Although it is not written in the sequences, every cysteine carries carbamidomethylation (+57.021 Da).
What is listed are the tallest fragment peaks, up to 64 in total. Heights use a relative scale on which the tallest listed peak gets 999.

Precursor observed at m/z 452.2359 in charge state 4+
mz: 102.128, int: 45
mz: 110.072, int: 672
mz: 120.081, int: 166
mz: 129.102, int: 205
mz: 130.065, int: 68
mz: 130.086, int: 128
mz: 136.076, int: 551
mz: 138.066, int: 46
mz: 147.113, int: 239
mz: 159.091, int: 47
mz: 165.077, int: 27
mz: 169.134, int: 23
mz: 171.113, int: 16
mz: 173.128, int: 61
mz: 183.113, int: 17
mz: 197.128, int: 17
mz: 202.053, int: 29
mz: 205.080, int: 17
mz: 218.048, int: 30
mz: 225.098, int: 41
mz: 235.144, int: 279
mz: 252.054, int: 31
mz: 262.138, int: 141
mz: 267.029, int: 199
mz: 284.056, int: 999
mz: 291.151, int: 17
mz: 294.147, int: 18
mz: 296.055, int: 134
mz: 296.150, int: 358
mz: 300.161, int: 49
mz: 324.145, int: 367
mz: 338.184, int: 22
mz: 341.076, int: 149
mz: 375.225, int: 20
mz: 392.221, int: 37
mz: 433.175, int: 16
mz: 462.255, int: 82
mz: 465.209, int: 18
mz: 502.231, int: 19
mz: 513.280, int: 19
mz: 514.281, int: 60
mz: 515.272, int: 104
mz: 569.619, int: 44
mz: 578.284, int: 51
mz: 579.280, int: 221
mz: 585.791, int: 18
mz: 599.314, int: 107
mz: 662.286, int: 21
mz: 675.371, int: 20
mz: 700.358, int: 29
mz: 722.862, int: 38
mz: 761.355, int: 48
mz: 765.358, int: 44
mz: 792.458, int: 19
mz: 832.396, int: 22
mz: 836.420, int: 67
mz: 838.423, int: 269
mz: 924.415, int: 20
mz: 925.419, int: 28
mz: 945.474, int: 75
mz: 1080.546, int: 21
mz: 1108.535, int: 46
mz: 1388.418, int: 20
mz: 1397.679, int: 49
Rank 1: VYVQRDFDALHSIDK (99%)
Molecular formula: C81H124N22O25
Bonds covered: 9 of 14
Protein match: Collagen alpha-6(VI) chain (col6a4a, A0AB32TBZ3)
Residues the ladder does not order: Q4-D8, A9-L10
Peak identities:
mz: 102.128, int: 45 ?
mz: 110.072, int: 672 Imm-H
mz: 120.081, int: 166 Imm-F
mz: 129.102, int: 205 y1-H2O
mz: 130.065, int: 68 ?
mz: 130.086, int: 128 y1-NH3
mz: 136.076, int: 551 Imm-Y
mz: 138.066, int: 46 ?
mz: 147.113, int: 239 y1
mz: 159.091, int: 47 ?
mz: 165.077, int: 27 ?
mz: 169.134, int: 23 ?
mz: 171.113, int: 16 ?
mz: 173.128, int: 61 ?
mz: 183.113, int: 17 ?
mz: 197.128, int: 17 ?
mz: 202.053, int: 29 ?
mz: 205.080, int: 17 ?
mz: 218.048, int: 30 ?
mz: 225.098, int: 41 ?
mz: 235.144, int: 279 a2
mz: 252.054, int: 31 ?
mz: 262.138, int: 141 y2
mz: 267.029, int: 199 ?
mz: 284.056, int: 999 ?
mz: 291.151, int: 17 y5-H2O++
mz: 294.147, int: 18 ?
mz: 296.055, int: 134 ?
mz: 296.150, int: 358 ?
mz: 300.161, int: 49 y5++
mz: 324.145, int: 367 ?
mz: 338.184, int: 22 internal LHS
mz: 341.076, int: 149 ?
mz: 375.225, int: 20 y3
mz: 392.221, int: 37 y7++
mz: 433.175, int: 16 ?
mz: 462.255, int: 82 y4
mz: 465.209, int: 18 ?
mz: 502.231, int: 19 ?
mz: 513.280, int: 19 ?
mz: 514.281, int: 60 ?
mz: 515.272, int: 104 y13+++
mz: 569.619, int: 44 y14+++
mz: 578.284, int: 51 ?
mz: 579.280, int: 221 ?
mz: 585.791, int: 18 ?
mz: 599.314, int: 107 y5
mz: 662.286, int: 21 ?
mz: 675.371, int: 20 ?
mz: 700.358, int: 29 ?
mz: 722.862, int: 38 y12++
mz: 761.355, int: 48 ?
mz: 765.358, int: 44 ?
mz: 792.458, int: 19 ?
mz: 832.396, int: 22 ?
mz: 836.420, int: 67 ?
mz: 838.423, int: 269 ?
mz: 924.415, int: 20 ?
mz: 925.419, int: 28 ?
mz: 945.474, int: 75 ?
mz: 1080.546, int: 21 ?
mz: 1108.535, int: 46 ?
mz: 1388.418, int: 20 ?
mz: 1397.679, int: 49 ?

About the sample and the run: Source species: Danio rerio. The study tests how loss of Opa1, the gene behind autosomal optic atrophy, affects mitochondrial proteins in vivo, using zebrafish opa1 crispant larvae. Heads of opa1 crispant and buffer-injected control larvae at about 123 hours post fertilisation were compared by label-free proteomics. Conditions of this sample: material: larval heads. The protease here was trypsin. The peptides were measured on Q Exactive. Peaks come from MaxQuant's processed lists, in which most multiply charged fragments are given as 1+.